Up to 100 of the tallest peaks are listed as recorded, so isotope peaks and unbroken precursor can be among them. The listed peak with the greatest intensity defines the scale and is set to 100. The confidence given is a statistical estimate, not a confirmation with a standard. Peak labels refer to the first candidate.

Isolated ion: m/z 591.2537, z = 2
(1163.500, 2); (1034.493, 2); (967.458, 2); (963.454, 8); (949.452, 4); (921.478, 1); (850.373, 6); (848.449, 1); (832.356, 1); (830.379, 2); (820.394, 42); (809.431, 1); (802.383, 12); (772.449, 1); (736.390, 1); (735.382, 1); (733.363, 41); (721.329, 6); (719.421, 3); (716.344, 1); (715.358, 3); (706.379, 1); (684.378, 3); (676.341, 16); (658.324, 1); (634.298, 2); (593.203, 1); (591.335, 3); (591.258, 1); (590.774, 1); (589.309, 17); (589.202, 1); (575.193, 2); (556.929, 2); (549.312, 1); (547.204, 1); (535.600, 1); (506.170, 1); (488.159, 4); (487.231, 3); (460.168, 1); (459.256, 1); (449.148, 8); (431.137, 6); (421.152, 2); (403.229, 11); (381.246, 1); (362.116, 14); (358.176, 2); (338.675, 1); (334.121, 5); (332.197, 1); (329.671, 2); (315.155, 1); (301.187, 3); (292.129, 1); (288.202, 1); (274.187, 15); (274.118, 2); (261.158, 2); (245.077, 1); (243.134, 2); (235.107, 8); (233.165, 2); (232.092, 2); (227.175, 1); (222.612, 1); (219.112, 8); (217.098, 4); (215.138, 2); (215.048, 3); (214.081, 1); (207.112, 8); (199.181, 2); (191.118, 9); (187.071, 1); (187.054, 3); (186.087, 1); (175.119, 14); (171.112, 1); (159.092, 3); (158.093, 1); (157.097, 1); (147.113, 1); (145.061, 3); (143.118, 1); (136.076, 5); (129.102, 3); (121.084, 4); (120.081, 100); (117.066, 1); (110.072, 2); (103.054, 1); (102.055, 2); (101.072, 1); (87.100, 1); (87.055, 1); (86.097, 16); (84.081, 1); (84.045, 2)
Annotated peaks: 175.119 y1 +R, 274.187 y2 +V, 403.229 y3 +E, 589.309 y4 +W, 676.341 y5 +S, 338.675 y5++, 733.363 y6 +G, 820.394 y7 +S, 967.458 y8 +F, 215.048 b2 +C[+39.9949]A, 362.116 b3 +F, 449.148 b4 +S, 506.170 b5 +G, 593.203 b6 +S, 158.093 y1-NH3, 658.324 y5-H2O, 329.671 y5-H2O++, 715.358 y6-H2O, 358.176 y6-H2O++, 802.383 y7-H2O, 949.452 y8-H2O, 431.137 b4-H2O, 488.159 b5-H2O, 575.193 b6-H2O, 187.054 a2, 334.121 a3, 421.152 a4, 591.258 p++, 117.066 int SG-CO, 145.061 int SG, 191.118 int AF-CO, 207.112 int FS-CO, 214.081 int SGS-H2O, 217.098 int FS-H2O, 219.112 int AF, 232.092 int SGS, 235.107 int FS, 274.118 int SW, 292.129 int FSG, 84.045 imm. E-H2O, 102.055 imm. E, 120.081 imm. F, 159.092 imm. W, 121.084 imm. F isotope
Best match: C[+39.9949]AFSGSWEVR 75%; alternatively something unlisted 25%
Measured neutral mass: 1180.493 Da

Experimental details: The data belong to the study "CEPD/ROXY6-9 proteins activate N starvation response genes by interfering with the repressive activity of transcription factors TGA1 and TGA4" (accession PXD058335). Sample source (organism): Arabidopsis thaliana. Proteins were subjected to digestion with trypsin. MS/MS acquired on Q Exactive HF. Fragment m/z values are singly charged equivalents where a charge could be assigned, and as recorded otherwise.